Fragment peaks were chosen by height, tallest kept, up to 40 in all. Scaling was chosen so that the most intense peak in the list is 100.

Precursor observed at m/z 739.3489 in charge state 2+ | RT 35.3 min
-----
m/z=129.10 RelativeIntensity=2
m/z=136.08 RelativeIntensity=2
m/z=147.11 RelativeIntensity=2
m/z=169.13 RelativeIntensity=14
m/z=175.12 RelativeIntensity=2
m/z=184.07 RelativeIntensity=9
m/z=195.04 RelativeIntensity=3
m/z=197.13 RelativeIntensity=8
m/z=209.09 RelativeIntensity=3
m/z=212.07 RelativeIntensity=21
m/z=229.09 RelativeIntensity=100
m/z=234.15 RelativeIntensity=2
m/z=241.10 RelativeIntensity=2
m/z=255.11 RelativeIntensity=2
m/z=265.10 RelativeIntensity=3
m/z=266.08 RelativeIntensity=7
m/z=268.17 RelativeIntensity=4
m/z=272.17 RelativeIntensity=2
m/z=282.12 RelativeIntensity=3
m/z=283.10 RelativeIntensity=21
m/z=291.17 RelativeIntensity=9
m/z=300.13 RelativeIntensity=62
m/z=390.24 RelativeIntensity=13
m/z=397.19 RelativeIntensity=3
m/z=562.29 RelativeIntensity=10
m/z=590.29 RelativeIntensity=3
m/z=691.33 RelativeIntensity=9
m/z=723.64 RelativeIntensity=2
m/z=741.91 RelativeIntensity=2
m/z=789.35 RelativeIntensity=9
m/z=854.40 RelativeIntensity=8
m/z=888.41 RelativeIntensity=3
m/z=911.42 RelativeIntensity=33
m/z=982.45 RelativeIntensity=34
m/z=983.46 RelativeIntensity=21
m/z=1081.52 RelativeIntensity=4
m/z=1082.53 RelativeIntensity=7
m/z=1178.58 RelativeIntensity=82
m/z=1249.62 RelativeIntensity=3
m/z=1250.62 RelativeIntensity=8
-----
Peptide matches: {"NNAPVAGYEGDVGSK": "firm"}
Modifications: none | Molecular formula: C62H96N18O24 | Calculated monoisotopic mass: 1476.6845 Da | Mass error: -0.8 ppm | Cleavages seen: 12 of 14 | Source protein: CMP-N-acetylneuraminate-beta-galactosamide-alpha-2,3-sialyltransferase 4 (ST3GAL4, Q11206) | Taxon: Homo sapiens | Observed mass: 1476.683 Da | Stretches of unproven order: G10-D11
Identified fragments: 147.11 = y1, 234.15 = y2, 291.17 = y3, 390.24 = y4, 562.29 = y6, 691.33 = y7, 854.40 = y8, 911.42 = y9, 982.45 = y10, 1081.52 = y11, 1178.58 = y12, 1249.62 = y13, 229.09 = b2, 300.13 = b3, 397.19 = b4, 129.10 = y1-H2O, 212.07 = b2-NH3, 282.12 = b3-H2O, 283.10 = b3-NH3, 169.13 = int(PV-CO), 197.13 = int(PV), 268.17 = int(APV), 136.08 = immonium Y

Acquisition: Biological source: Homo sapiens. Fragmentation by HCD.